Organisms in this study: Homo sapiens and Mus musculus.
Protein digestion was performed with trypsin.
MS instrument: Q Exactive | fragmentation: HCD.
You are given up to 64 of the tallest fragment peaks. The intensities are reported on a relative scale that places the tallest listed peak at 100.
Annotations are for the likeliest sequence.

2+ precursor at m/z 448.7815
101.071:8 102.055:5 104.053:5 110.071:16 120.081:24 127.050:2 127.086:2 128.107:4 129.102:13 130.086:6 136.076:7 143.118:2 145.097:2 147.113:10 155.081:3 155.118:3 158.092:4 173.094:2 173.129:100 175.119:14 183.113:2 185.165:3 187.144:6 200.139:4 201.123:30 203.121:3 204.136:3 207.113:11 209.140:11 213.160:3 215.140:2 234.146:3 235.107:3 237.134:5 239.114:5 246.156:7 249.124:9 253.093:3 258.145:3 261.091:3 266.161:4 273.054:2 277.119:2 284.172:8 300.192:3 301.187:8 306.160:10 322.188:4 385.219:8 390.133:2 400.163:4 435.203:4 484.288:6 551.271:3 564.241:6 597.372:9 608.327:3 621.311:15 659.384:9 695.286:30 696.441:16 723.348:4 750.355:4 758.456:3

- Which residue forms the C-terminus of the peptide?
  Residue: lysine (K).

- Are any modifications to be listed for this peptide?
  No.

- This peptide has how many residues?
  8 residues.

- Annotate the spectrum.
  y1 +K	147.11
y2 +H	284.17
y3 +T	385.22
y4 +V	484.29
y5 +L	597.37
y6 +V	696.44
b2 +TV	201.12
b3 +V	300.19
y1-H2O	129.10
y1-NH3	130.09
y2-H2O	266.16
b2-H2O	183.11
a2	173.13
int. VL-CO	185.17
int. VL	213.16
int. TH	239.11
H immonium	110.07

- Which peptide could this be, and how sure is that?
  TVVLVTHK, 99%

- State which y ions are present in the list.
  y1, y2, y3, y4, y5 and y6.

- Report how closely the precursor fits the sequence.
  m/z calculated: 448.7818. Resulting error: -0.7 ppm.